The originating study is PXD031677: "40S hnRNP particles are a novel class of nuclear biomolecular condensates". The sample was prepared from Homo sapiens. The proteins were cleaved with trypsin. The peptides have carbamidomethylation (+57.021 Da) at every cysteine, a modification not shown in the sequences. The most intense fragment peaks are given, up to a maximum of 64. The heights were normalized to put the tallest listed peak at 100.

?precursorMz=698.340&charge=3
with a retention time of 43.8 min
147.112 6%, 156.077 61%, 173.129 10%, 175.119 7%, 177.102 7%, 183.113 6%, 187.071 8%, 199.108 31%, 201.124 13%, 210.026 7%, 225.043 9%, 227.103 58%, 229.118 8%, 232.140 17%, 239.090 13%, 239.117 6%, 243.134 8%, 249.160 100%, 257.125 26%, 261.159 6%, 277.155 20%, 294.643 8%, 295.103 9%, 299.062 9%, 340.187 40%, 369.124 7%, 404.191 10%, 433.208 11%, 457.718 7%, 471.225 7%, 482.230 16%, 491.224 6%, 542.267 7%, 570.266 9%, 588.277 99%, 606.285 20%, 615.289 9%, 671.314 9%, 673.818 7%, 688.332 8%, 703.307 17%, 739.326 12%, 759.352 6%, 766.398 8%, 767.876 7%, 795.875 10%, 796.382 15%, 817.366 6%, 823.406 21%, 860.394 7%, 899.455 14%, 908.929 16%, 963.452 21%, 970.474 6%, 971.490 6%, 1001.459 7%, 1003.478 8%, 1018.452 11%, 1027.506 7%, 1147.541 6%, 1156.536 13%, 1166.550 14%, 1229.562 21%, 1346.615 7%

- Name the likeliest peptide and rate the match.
  YLPELMAEKDSLDPSFTH - highly likely, 90%

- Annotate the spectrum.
  156.08 y1
257.13 y2
404.19 y3
491.22 y4
588.28 y5
294.64 y5++
703.31 y6
1018.45 y9
1346.62 y12
673.82 y12++
739.33 y13++
795.88 y14++
860.39 y15++
908.93 y16++
606.29 y16+++
277.16 b2
239.12 y2-H2O
570.27 y5-H2O
249.16 a2
173.13 int SL-CO
183.11 int SL-H2O
199.11 int PE-CO
201.12 int SL
227.10 int PE
229.12 int LD
243.13 int EL
340.19 int LPE
433.21 int PSFT
471.23 int PELM
542.27 int PELMA
796.38 y14++ M+1